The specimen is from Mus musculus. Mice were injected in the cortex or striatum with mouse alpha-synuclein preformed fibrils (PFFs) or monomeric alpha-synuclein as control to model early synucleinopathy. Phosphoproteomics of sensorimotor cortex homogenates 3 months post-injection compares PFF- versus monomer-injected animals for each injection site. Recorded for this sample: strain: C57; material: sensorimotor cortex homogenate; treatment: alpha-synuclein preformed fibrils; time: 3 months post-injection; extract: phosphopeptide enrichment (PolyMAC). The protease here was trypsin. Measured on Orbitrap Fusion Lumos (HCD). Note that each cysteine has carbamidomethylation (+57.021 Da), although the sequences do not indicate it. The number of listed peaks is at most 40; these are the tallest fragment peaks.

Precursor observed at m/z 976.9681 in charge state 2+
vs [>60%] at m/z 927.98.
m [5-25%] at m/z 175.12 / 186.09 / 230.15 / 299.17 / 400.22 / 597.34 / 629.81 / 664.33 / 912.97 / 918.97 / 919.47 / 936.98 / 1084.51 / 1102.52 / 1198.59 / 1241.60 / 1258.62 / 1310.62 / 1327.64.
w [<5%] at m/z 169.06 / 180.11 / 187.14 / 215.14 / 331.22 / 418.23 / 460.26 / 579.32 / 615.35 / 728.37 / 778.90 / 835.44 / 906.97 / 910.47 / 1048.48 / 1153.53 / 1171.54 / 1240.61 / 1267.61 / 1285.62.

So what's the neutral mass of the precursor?
Neutral mass = 2 × (m/z − 1.00728) = 1951.922 Da.

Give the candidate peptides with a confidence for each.
1. GQLTKS(ph)PLAQMEEERR - 0.99

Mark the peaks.
ion	m/z
b(2)-NH3	169.06
y(1)	175.12
b(2)	186.09
internal LT-CO	187.14
internal LT	215.14
internal TK	230.15
b(3)	299.17
y(2)	331.22
b(4)	400.22
y(3)	460.26
b(6)-H3PO4	597.34
y(10)++	629.81
y(11)-H3PO4++	664.33
y(12)-H3PO4++	728.37
y(13)-H3PO4++	778.90
y(14)-H3PO4++	835.44
precursor-H3PO4++	927.98
y(8)	1048.48
y(10)-H2O	1240.61
y(10)-NH3	1241.60
y(10)	1258.62
y(11)-H3PO4	1327.64

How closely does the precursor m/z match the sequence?
A theoretical m/z of 976.9666 puts the error at +1.5 ppm.

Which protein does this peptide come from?
Septin-7 (Septin7, O55131), residues 328 to 343.